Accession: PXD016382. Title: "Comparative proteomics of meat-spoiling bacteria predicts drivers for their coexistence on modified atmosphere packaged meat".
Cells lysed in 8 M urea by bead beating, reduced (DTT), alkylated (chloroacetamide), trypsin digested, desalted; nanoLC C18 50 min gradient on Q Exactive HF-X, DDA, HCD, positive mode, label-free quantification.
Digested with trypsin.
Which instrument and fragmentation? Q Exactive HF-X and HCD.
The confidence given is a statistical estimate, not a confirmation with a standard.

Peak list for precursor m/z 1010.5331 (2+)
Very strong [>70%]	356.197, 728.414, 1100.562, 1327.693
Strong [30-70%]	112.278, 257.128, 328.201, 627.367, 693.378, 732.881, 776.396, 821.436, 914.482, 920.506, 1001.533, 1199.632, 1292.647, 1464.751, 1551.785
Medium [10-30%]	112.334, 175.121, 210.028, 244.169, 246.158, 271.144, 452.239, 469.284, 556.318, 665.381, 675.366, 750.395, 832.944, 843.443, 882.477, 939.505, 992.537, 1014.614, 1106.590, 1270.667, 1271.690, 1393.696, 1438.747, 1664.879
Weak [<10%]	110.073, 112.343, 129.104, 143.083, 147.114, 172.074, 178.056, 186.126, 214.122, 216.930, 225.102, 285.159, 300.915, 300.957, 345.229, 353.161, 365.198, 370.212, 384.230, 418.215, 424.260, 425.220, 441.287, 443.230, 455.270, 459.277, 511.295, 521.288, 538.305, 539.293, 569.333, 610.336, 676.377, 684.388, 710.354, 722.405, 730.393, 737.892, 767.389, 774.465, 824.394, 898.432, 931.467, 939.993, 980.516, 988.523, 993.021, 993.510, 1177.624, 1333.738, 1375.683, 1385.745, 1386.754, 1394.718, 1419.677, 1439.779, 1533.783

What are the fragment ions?
175.121 → y1+
246.158 → y2+
345.229 → y3+
459.277 → y4+
627.367 → y6+
728.414 → y7+
843.443 → y8+
914.482 → y9+
1100.562 → y10+
1199.632 → y11+
1270.667 → y12+
1327.693 → y13+
1464.751 → y14+
732.881 → y14++
1551.785 → y15+
776.396 → y15++
1664.879 → y16+
832.944 → y16++
882.477 → y17++
939.505 → y18++
143.083 → b2+
257.128 → b3+
356.197 → b4+
469.284 → b5+
556.318 → b6+
693.378 → b7+
750.395 → b8+
821.436 → b9+
920.506 → b10+
1106.590 → b11+
1177.624 → b12+
1292.647 → b13+
1393.696 → b14+
328.201 → y3-NH3+
610.336 → y6-NH3+
1533.783 → y15-H2O+
767.389 → y15-H2O++
538.305 → b6-H2O+
539.293 → b6-NH3+
675.366 → b7-H2O+
452.239 → b10-NH3++
1375.683 → b14-H2O+
441.287 → a5+
665.381 → a7+
722.405 → a8+
1001.533 → precursor-H2O++
186.126 → int. NV-CO
214.122 → int. NV
225.102 → int. SH
285.159 → int. ANV
353.161 → int. SHGA
365.198 → int. HGAV
110.073 → immonium H

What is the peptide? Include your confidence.
#1 AANVISHGAVWADTPANVAR	99%

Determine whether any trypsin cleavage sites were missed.
No missed cleavages.

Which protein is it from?
2-hydroxy-3-oxopropionate reductase (C122C_0047, A0A9Q3XSY8, Leuconostoc gasicomitatum), residues 36 to 55.